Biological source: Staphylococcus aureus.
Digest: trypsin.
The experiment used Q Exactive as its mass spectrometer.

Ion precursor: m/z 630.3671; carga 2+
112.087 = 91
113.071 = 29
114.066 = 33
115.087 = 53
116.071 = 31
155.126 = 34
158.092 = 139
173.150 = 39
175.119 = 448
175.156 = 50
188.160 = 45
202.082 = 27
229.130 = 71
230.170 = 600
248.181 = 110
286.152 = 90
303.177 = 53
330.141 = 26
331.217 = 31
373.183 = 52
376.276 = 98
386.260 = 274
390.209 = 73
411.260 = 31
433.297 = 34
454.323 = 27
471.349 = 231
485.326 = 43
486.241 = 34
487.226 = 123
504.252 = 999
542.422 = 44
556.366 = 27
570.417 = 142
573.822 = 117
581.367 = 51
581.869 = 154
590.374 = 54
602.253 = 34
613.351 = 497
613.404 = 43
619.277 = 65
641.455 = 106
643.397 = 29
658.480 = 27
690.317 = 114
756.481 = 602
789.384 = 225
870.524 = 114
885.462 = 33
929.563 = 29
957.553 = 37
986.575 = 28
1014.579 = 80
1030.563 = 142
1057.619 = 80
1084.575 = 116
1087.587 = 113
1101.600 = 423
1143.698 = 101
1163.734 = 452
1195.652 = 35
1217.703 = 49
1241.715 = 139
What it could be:
1. LK[TMT6plex]VADNSGAR: 99%
Modified residues: a TMT 6/10/11-plex tag on K2; Precursor mass error: +0.0 ppm; Explained intensity: 58%; Cleavages seen: 9 of 9; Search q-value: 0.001; Order not shown by the fragments: none
Explained peaks: 112.087 is immonium R-NH3 | 158.092 is y1-NH3 | 175.119 is y1 | 202.082 is internal NS | 229.130 is y2-NH3 | 230.170 is whole tag | 286.152 is y3-NH3 | 303.177 is y3 | 330.141 is internal NSGA | 373.183 is y4-NH3 | 390.209 is y4 | 454.323 is b2-NH3 | 471.349 is b2 | 486.241 is y5-H2O | 487.226 is y5-NH3 | 504.252 is y5 | 542.422 is a3 | 570.417 is b3 | 573.822 is y9 2+ | 602.253 is y6-NH3 | 619.277 is y6 | 641.455 is b4 | 643.397 is internal K[TMT6plex]VAD | 690.317 is y7 | 756.481 is b5 | 789.384 is y8 | 870.524 is b6 | 929.563 is a7 | 957.553 is b7 | 1014.579 is b8